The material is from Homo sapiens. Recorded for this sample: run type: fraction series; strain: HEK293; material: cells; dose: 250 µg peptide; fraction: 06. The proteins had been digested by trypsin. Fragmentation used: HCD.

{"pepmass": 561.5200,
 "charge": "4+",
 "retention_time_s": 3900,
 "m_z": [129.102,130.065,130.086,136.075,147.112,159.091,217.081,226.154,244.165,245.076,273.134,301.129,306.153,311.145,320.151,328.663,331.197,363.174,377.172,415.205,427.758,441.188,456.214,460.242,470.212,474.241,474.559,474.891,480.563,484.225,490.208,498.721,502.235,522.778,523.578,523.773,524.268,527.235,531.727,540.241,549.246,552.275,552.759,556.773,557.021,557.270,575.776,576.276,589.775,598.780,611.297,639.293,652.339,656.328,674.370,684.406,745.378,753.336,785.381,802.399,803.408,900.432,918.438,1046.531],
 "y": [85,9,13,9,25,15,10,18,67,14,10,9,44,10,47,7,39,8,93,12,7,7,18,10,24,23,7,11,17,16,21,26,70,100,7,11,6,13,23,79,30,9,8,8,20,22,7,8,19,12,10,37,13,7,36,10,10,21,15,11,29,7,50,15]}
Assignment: RGGSGSHNWGTVKDELTESPK isolated at M+1 (0.90)
Chemical formula: C94H148N30O34
Calculated monoisotopic mass: 2241.0774 Da
Share of listed intensity explained: 77%
From protein: SERPINE1 mRNA-binding protein 1 (SERBP1, Q8NC51)
Position in protein: 216-236
Taxon: Homo sapiens
Measured neutral mass: 2242.051 Da (M+1 peak)
Order not shown by the fragments: R1-G5, L16-T17
Peak identities: 129.10 is y1-H2O, 130.09 is y1-NH3, 147.11 is y1, 159.09 is immonium W, 217.08 is internal ES, 226.15 is y2-H2O, 244.17 is y2, 245.08 is internal DE, 273.13 is internal NW-CO, 301.13 is internal NW, 311.15 is b7-H2O++, 320.15 is b7++, 331.20 is y3, 377.17 is b8++, 415.21 is b5, 460.24 is y4, 470.21 is b9++, 474.24 is a6, 480.56 is b14+++, 484.23 is b6-H2O, 490.21 is b10-NH3++, 498.72 is b10++, 502.24 is b6, 523.58 is b15+++, 523.77 is y9++, 540.24 is b11-H2O++, 549.25 is b11++, 556.77 is p-H2O++++, 557.02 is p-NH3++++, 557.27 is p-NH3++++ isotope, 589.78 is b12-H2O++, 598.78 is b12++, 611.30 is a7, 639.29 is b7, 652.34 is y12++, 674.37 is y6, 745.38 is y13++, 753.34 is b8, 802.40 is y14++, 803.41 is y7, 900.43 is y8-H2O, 918.44 is y8, 1046.53 is y9